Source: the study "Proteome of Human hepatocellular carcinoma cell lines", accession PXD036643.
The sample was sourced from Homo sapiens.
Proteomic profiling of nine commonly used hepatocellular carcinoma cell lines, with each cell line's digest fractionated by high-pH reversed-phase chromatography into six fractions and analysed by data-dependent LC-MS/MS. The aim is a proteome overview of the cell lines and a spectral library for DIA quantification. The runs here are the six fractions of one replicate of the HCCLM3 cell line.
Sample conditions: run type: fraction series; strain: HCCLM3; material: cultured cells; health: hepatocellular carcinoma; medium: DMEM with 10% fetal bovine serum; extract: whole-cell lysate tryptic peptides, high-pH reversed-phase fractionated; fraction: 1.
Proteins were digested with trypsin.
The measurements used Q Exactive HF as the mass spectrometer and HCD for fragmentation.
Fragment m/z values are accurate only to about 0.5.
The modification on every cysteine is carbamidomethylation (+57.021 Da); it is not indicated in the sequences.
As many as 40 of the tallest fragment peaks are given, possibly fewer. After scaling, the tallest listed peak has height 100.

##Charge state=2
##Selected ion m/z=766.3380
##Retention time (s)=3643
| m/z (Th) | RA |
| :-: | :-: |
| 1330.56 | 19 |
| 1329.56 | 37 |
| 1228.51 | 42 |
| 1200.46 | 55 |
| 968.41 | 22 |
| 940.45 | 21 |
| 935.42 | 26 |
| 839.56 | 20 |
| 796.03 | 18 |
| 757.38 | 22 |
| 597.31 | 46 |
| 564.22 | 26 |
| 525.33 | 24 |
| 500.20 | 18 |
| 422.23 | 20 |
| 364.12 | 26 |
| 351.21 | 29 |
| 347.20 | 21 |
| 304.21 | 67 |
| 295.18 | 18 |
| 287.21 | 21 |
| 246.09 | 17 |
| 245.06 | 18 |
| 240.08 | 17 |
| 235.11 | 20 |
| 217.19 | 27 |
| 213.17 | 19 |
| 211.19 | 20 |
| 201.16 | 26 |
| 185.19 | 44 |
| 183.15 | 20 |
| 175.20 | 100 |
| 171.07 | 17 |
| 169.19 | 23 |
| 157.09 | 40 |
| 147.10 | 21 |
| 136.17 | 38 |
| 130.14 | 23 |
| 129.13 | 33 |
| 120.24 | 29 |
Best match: ALFAGDIEEMEER, carrying a sodium ion in place of a proton (+21.982 Da) at an undetermined site
Estimated confidence: 0.90
Protein: Zinc phosphodiesterase ELAC protein 2 (ELAC2, Q9BQ52) | Protein positions: 769-781 | Protein's organism: Homo sapiens | Measured neutral mass: 1530.661 Da
Fragment assignments:
175.20 → y(1)
564.22 → y(4)
935.42 → y(7)
1200.46 → y(10)
185.19 → b(2)
597.31 → b(6)
968.41 → b(9)
1228.51 → b(11)
287.21 → y(2)-NH3
940.45 → a(9)
157.09 → a(2) or y(1)-H2O
304.21 → y(2) or a(3)
1329.56 → a(12) or y(11)-H2O
757.38 → prec-H2O++
120.24 → Imm-F